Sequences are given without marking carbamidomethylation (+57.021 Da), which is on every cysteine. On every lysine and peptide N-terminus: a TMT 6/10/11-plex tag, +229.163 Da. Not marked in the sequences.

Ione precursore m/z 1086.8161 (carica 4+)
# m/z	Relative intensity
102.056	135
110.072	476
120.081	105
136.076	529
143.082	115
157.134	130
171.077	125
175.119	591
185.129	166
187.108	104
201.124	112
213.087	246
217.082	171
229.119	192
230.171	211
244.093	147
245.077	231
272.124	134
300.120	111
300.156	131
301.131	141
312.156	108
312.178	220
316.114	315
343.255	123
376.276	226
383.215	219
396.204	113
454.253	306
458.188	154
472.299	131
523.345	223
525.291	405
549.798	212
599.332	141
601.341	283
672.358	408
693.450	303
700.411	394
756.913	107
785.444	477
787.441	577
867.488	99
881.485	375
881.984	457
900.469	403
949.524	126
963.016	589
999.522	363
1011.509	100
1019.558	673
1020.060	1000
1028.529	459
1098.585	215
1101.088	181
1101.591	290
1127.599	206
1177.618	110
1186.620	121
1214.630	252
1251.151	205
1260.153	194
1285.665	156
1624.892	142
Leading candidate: LEEVSPDVVSQVLHYLYTSEIALDEASVQDLFAAAHR (confidence 0.99)
Modified residues: only the fixed ones | Calculated monoisotopic mass: 4343.2164 Da | Precursor mass error: +4.3 ppm | Matched intensity: 84% | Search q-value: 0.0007 | Observed mass: 4343.235 Da | Order not fixed by the main ion series: P6-D7, V9-L13, T18-E25
Ion assignments: 102.056 imm. E; 110.072 imm. H; 120.081 imm. F; 136.076 imm. Y; 143.082 int AA; 157.134 int IA-CO; 175.119 y1; 185.129 int IA; 187.108 int VS; 201.124 int EV-CO; 213.087 int PD; 217.082 int SE; 229.119 int EV; 230.171 cleaved tag; 244.093 int QD; 245.077 int DE; 300.120 int SPD; 300.156 int ALD; 301.131 int HY; 312.156 int PDV; 312.178 y2; 316.114 int DEA; 343.255 b1; 383.215 y3; 454.253 y4; 472.299 b2; 525.291 y5; 601.341 b3; 672.358 y6; 700.411 b4; 785.444 y7; 787.441 b5; 881.485 b14++; 881.984 b14++ isotope; 900.469 y8; 963.016 b15++; 999.522 b7; 1011.509 y9-NH3; 1019.558 b16++; 1020.060 b16++ isotope; 1028.529 y9; 1098.585 b8; 1101.088 b17++; 1101.591 b17++ isotope; 1127.599 y10; 1214.630 y11; 1285.665 y12; 1624.892 b13

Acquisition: The sample was sourced from Mus musculus. Recorded for this sample: strain: C57BL/6 background; material: tibialis anterior muscle; health: mixed: healthy and Duchenne muscular dystrophy models; time: 80 weeks of age; multiplexed genotypes: wild type, mdx, mdx52 (3 mice each); fraction: IEF fraction 27. Digested with trypsin. MS2 spectra: HCD, acquired on Q Exactive.